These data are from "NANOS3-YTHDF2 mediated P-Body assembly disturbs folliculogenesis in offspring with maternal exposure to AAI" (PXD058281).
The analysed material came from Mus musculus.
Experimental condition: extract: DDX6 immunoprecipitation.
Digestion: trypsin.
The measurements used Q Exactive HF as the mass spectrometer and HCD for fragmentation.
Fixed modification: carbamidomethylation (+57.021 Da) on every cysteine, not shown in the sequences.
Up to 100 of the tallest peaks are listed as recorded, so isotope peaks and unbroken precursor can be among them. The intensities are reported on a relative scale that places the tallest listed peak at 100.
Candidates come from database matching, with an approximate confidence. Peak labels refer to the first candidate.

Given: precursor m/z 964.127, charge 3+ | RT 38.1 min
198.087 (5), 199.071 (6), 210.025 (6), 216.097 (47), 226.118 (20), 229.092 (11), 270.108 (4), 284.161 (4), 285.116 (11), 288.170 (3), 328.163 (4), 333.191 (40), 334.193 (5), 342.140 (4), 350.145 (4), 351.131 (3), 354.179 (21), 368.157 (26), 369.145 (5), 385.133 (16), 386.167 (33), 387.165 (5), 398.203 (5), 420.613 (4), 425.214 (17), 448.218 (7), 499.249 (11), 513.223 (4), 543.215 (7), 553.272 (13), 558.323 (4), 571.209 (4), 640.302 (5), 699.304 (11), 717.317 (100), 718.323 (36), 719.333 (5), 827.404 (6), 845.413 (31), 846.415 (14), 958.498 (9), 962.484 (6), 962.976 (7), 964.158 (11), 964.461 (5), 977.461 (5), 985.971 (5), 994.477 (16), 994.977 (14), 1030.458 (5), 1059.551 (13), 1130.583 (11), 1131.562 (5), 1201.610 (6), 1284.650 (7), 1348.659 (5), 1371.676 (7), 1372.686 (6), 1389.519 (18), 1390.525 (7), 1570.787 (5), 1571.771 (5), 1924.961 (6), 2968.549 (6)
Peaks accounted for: 717.317 is y6, 216.097 is b2, 333.191 is y2, 718.323 is y6 13C, 386.167 is b4-H2O, 845.413 is y7, 354.179 is PQQ internal, 226.118 is PQ internal, 425.214 is PQQA internal, 994.477 is y18^2, 385.133 is PGDD internal, 994.977 is y18^2 13C, 846.415 is y7 13C, 553.272 is PQQAQ internal, 1059.551 is y9, 699.304 is y6-H2O, 229.092 is NN internal, 499.249 is b5-H2O, 1130.583 is y10, 285.116 is b3-H2O, 958.498 is y8, 1284.650 is y12-CH4SO, 448.218 is y3, 827.404 is y7-H2O, 1201.610 is y11, 199.071 is b2-NH3, 962.484 is y18-CH4SO^2, 1570.787 is y15-CH4SO, 985.971 is y18-NH3^2, 1348.659 is y12, 640.302 is PQQAQS internal, 398.203 is KPGD internal, 198.087 is b2-H2O, 334.193 is y2 13C, 571.209 is PGDDW internal, 328.163 is QQA internal, 270.108 is PGD internal
Match: NTSTINNGTPQQAQSM[+15.9949]AATIKPGDDWK (fairly high)
PTMs: oxidation on M16
Molecular formula: C120H192N36O45S
Share of listed intensity explained: 77%
Bond coverage: 11 of 26
Protein match: Probable ATP-dependent RNA helicase DDX6 (Ddx6, P54823)
Species: Mus musculus
Observed mass: 2889.359 Da
Stretches of unproven order: N1-T2, S3-T9, P10-S15, P22-D24, W26-K27